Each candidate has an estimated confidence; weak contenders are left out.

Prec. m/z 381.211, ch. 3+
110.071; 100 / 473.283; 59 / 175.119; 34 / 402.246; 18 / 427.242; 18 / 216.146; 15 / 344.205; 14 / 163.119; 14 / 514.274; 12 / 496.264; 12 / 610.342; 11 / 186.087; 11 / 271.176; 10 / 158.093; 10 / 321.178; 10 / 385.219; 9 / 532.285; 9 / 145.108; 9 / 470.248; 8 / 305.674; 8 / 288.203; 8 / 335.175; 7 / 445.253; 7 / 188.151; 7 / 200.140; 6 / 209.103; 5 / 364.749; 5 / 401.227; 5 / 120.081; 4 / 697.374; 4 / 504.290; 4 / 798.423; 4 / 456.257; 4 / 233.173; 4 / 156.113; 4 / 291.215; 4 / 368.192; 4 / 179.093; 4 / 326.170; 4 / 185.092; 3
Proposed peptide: [+144.1021]-AQTSHANLR
Certainty: very high
Modified residues: an iTRAQ 4-plex tag on the N-terminus
Bond coverage: 8 of 8
Precursor neutral mass: 1140.611 Da
Order not fixed by the main ion series: none
Fragment assignments:
175.119 → y(1) +R
288.203 → y(2) +L
402.246 → y(3) +N
473.283 → y(4) +A
610.342 → y(5) +H
305.674 → y(5)(2+)
697.374 → y(6) +S
798.423 → y(7) +T
216.146 → b(1) +[+144.1021]-A
344.205 → b(2) +Q
445.253 → b(3) +T
532.285 → b(4) +S
335.175 → b(5)(2+) +H
158.093 → y(1)-NH3
271.176 → y(2)-NH3
385.219 → y(3)-NH3
456.257 → y(4)-NH3
427.242 → b(3)-H2O
514.274 → b(4)-H2O
326.170 → b(5)-H2O(2+)
188.151 → a(1)
504.290 → a(4)
186.087 → internal AN
209.103 → internal HA
110.071 → Imm-H
145.108 → cleaved tag

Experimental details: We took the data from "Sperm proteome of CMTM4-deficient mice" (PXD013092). Biological source: Mus musculus. Sample conditions: material: sperm; itraq mix: Cmtm4 knockout and wild type. The protease used was trypsin. MS instrument: Q Exactive.